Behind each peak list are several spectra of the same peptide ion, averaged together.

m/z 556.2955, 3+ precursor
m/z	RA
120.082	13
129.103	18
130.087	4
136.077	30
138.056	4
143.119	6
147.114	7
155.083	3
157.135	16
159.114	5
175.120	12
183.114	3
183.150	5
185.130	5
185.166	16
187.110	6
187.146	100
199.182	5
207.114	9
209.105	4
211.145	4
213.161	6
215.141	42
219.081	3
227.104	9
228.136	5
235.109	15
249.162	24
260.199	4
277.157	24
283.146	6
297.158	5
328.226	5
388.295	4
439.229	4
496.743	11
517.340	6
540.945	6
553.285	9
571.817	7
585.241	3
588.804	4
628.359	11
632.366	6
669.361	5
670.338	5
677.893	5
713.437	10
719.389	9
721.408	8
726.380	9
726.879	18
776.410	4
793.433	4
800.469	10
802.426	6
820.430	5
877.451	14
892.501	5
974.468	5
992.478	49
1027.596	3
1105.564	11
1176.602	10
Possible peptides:
#1 TLLYAIN(+0.98)GGMDEKLK [99%]
Backbone bonds with an ion: 12 of 14
Residues the ladder does not order: T1-L2, G9-M10
Annotated peaks:
y1-H2O 129.103
y1-NH3 130.087
imm(Y) 136.077
y1 147.114
int. AI-CO 157.135
int. AI 185.130
a2 187.146
int. YA-CO 207.114
b2 215.141
int. YA 235.109
int. LY-CO 249.162
y2 260.199
int. LY 277.157
b3 328.226
y3 388.295
y8++ 439.229
y9++ 496.743
y4 517.340
y10++ 553.285
y11++ 588.804
y5 632.366
y12++ 670.338
y13++ 726.879
y7-H2O 802.426
y7 820.430
y8 877.451
y9-H2O 974.468
y9 992.478
y10 1105.564
y11 1176.602

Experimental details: The biological source of the sample is Escherichia coli. Ion dissociation was performed by HCD.